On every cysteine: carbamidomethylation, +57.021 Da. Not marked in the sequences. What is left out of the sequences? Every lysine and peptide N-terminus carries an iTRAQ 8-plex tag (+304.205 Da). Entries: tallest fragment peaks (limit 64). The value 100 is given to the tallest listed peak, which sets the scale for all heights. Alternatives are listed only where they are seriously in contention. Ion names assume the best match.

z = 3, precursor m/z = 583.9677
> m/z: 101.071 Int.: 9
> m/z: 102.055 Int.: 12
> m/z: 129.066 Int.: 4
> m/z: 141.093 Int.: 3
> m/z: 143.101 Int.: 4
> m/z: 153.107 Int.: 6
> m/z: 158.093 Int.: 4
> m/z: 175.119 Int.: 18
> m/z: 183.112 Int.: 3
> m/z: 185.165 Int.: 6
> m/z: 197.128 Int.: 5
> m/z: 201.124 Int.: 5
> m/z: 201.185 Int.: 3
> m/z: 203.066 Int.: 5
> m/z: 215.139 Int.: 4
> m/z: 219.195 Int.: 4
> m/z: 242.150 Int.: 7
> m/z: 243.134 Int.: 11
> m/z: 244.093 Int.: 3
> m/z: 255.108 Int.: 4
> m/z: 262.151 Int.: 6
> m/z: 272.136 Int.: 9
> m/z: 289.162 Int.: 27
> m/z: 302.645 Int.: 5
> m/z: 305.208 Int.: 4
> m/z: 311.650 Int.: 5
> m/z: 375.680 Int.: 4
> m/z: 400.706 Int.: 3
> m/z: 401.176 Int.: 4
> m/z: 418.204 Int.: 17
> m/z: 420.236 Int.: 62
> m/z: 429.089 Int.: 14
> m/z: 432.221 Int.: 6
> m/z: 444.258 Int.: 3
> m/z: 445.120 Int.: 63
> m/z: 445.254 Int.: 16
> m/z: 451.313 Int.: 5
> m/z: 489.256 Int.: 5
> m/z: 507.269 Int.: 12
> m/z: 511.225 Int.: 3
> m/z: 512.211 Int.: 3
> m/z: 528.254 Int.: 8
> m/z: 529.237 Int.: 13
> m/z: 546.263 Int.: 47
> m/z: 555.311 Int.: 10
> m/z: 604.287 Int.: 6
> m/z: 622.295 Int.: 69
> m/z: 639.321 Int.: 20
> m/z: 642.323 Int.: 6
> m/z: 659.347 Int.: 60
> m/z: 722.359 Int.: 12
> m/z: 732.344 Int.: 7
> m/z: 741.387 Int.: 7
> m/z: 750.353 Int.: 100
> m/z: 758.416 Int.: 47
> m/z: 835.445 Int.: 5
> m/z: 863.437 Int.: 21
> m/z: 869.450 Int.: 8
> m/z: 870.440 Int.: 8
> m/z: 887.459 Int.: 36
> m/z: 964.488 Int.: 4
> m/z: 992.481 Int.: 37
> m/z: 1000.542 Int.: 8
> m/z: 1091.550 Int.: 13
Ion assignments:
* 175.119 = y(1)
* 289.162 = y(2)
* 418.204 = y(3)
* 546.263 = y(4)
* 659.347 = y(5)
* 758.416 = y(6)
* 887.459 = y(7)
* 1000.542 = y(8)
* 420.236 = b(1)
* 507.269 = b(2)
* 622.295 = b(3)
* 750.353 = b(4)
* 863.437 = b(5)
* 992.481 = b(6)
* 1091.550 = b(7)
* 158.093 = y(1)-17
* 272.136 = y(2)-17
* 401.176 = y(3)-17
* 528.254 = y(4)-18
* 529.237 = y(4)-17
* 642.323 = y(5)-17
* 741.387 = y(6)-17
* 869.450 = y(7)-18
* 870.440 = y(7)-17
* 489.256 = b(2)-18
* 604.287 = b(3)-18
* 732.344 = b(4)-18
* 722.359 = a(4)
* 835.445 = a(5)
* 964.488 = a(6)
* 203.066 = int(SD)
* 215.139 = int(LE-28)
* 242.150 = int(QL)
* 243.134 = int(LE)
* 244.093 = int(DQ)
* 101.071 = Q immonium
* 102.055 = E immonium
* 305.208 = intact tag
Putative IDs: {"DSDQLEVIQENR": "very strong, 99%"}
Elemental formula: C65[13C]7H120N21[15N]O28 | Intensity explained: 77% | Backbone bonds with an ion: 11 of 11 | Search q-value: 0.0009 | Residues the ladder does not order: none

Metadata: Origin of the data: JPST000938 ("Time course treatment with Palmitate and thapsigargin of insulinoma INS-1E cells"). Species: Rattus rattus. Recorded for this sample: material: INS-1E insulinoma cells; strain: INS-1E. Cleavage enzyme: trypsin. Acquired on LTQ Orbitrap Velos with HCD.